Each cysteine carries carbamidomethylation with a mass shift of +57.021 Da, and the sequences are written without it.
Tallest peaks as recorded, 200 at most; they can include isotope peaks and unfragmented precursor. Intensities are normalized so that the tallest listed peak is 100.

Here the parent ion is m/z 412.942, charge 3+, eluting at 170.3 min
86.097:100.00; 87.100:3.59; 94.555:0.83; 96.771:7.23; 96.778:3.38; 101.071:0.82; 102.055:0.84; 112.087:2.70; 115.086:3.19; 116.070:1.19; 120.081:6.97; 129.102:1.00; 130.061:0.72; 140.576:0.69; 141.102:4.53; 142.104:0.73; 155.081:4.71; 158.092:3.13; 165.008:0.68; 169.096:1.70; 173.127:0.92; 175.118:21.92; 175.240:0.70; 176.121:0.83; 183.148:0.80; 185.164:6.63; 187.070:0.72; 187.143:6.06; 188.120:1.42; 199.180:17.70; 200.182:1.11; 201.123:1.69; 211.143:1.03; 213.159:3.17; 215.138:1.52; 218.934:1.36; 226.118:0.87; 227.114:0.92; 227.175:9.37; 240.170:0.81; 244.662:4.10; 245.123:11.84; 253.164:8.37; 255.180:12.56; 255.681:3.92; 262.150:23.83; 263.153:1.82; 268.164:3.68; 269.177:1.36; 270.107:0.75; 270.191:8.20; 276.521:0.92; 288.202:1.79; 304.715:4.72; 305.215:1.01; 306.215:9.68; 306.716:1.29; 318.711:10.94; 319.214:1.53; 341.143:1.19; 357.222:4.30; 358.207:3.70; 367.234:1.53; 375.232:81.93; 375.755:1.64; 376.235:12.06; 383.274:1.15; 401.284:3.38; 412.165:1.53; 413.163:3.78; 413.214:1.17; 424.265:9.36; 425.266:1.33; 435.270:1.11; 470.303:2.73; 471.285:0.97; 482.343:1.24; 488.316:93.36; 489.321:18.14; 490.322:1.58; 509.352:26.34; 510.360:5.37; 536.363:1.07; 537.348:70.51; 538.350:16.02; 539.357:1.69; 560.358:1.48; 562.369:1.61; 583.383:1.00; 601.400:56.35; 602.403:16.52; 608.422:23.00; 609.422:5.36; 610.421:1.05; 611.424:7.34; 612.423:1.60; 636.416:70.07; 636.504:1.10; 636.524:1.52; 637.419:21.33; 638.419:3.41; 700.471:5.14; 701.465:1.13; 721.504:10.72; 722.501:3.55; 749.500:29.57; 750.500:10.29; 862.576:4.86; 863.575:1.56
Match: LRPGIVLLISR (50%) or LRPGIVLLLSR (50%)
I/L variants: identical fragment masses.
Neutral mass: 1235.804 Da
Matched peaks, taking the likeliest candidate:
mz,ion
175.12,y1
262.15,y2
375.23,y3
188.12,y3 2+
488.32,y4
244.66,y4 2+
601.40,y5
700.47,y6
562.37,y10 2+
270.19,b2
424.27,b4
537.35,b5
269.18,b5 2+
636.42,b6
318.71,b6 2+
749.50,b7
862.58,b8
158.09,y1-NH3
245.12,y2-NH3
357.22,y3-H2O
358.21,y3-NH3
470.30,y4-H2O
471.29,y4-NH3
253.16,b2-NH3
509.35,a5
608.42,a6
721.50,a7
155.08,internal PG
173.13,internal IS-CO
185.16,internal IV-CO
199.18,internal LL-CO
201.12,internal IS
213.16,internal IV
227.18,internal LL
268.16,internal PGI
367.23,internal PGIV
86.10,imm L/I
112.09,imm R-NH3
87.10,imm L/I iso1
176.12,y1 iso1
200.18,internal LL-CO iso1
263.15,y2 iso1
319.21,b6 2+ iso1
376.24,y3 iso1
425.27,b4 iso1
489.32,y4 iso1
490.32,y4 iso2
510.36,a5 iso1
538.35,b5 iso1
539.36,b5 iso2
602.40,y5 iso1
609.42,a6 iso1
610.42,a6 iso2
637.42,b6 iso1
638.42,b6 iso2
722.50,a7 iso1
750.50,b7 iso1
863.58,b8 iso1

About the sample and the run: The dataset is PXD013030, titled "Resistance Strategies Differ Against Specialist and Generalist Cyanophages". Sample details: organism: Synechococcus; treatment: cyanophage infection. Proteolysis was carried out with trypsin. These are HCD spectra acquired on Q Exactive.